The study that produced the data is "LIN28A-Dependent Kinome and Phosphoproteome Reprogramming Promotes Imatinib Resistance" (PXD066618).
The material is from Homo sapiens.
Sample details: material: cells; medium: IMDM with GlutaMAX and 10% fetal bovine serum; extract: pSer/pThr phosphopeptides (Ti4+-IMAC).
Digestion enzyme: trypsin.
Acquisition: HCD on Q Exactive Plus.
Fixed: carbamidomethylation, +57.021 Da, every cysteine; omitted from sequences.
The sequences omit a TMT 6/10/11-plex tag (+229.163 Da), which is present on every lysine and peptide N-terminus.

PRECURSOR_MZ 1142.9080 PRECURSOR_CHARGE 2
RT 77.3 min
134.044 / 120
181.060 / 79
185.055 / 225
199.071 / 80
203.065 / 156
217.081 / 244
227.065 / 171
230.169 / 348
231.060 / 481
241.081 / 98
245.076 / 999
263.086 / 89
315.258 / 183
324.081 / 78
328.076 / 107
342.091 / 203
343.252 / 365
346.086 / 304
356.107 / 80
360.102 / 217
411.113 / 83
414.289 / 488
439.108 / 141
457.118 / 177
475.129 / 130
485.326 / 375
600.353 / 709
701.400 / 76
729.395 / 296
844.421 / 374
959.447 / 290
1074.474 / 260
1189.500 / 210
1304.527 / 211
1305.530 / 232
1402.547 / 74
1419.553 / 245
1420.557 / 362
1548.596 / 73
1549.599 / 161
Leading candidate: LAADEDDDDDDEEDDDED, 0.99
Monoisotopic mass: 2283.7985 Da; Explained intensity: 79%; Species: Homo sapiens; Neutral mass: 2283.801 Da; Cleavage: one end was not made by the enzyme
Fragment assignments:
134.044 / 120 y1
181.060 / 79 unknown
185.055 / 225 unknown
199.071 / 80 unknown
203.065 / 156 internal DD-CO
217.081 / 244 unknown
227.065 / 171 unknown
230.169 / 348 intact tag
231.060 / 481 internal DD
241.081 / 98 unknown
245.076 / 999 y2-H2O
263.086 / 89 y2
315.258 / 183 a1
324.081 / 78 unknown
328.076 / 107 unknown
342.091 / 203 unknown
343.252 / 365 b1
346.086 / 304 internal DDD
356.107 / 80 unknown
360.102 / 217 y3-H2O
411.113 / 83 unknown
414.289 / 488 b2
439.108 / 141 unknown
457.118 / 177 unknown
475.129 / 130 y4-H2O
485.326 / 375 b3
600.353 / 709 b4
701.400 / 76 a5
729.395 / 296 b5
844.421 / 374 b6
959.447 / 290 b7
1074.474 / 260 b8
1189.500 / 210 b9
1304.527 / 211 b10
1305.530 / 232 b10 13C
1402.547 / 74 unknown
1419.553 / 245 b11
1420.557 / 362 b11 13C
1548.596 / 73 b12
1549.599 / 161 unknown